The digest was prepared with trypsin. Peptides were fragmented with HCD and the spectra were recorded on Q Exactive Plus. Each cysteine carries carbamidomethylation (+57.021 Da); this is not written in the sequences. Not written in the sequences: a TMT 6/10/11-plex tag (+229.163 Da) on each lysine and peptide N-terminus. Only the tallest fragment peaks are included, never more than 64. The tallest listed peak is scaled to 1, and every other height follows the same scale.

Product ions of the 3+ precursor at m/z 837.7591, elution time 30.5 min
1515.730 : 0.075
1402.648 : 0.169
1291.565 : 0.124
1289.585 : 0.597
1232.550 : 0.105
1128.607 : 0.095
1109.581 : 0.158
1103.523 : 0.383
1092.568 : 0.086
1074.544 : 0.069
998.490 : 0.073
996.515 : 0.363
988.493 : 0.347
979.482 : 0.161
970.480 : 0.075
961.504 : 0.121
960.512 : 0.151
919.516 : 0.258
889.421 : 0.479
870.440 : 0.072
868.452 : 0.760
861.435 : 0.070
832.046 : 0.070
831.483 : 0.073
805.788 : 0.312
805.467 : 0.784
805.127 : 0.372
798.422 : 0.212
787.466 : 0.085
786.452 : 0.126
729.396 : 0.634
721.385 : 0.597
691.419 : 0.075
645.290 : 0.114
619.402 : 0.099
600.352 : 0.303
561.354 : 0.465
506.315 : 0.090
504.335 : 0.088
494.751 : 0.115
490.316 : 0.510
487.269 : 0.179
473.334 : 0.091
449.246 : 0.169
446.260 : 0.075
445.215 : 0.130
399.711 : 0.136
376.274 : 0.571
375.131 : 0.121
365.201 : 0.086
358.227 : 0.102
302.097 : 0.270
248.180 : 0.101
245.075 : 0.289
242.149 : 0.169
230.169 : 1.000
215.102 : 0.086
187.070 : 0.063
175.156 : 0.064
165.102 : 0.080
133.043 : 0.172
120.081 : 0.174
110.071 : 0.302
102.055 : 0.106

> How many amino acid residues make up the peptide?
The peptide is 17 residues long.

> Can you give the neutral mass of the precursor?
It comes to 2510.255 Da, via (m/z − 1.00728) × 3.

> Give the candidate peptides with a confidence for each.
QELECVDEGLLQFCANK
Probability correct: 99%
Not ruled out: -

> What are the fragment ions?
immonium E = 102.06 | immonium F = 120.08 | immonium C(cam) = 133.04 | internal EG = 187.07 | internal VD = 215.10 | intact tag = 230.17 | internal LQ = 242.15 | internal DE = 245.08 | internal DEG = 302.10 | b1 = 358.23 | internal CVD = 375.13 | y1 = 376.27 | b2 = 487.27 | y2 = 490.32 | y3 = 561.35 | b3 = 600.35 | y4 = 721.39 | b4 = 729.40 | a5 = 861.44 | y5 = 868.45 | b5 = 889.42 | b6-H2O = 970.48 | y6-NH3 = 979.48 | b6 = 988.49 | y6 = 996.52 | y7-NH3 = 1092.57 | b7 = 1103.52 | y7 = 1109.58 | b8 = 1232.55 | b9 = 1289.59 | b10 = 1402.65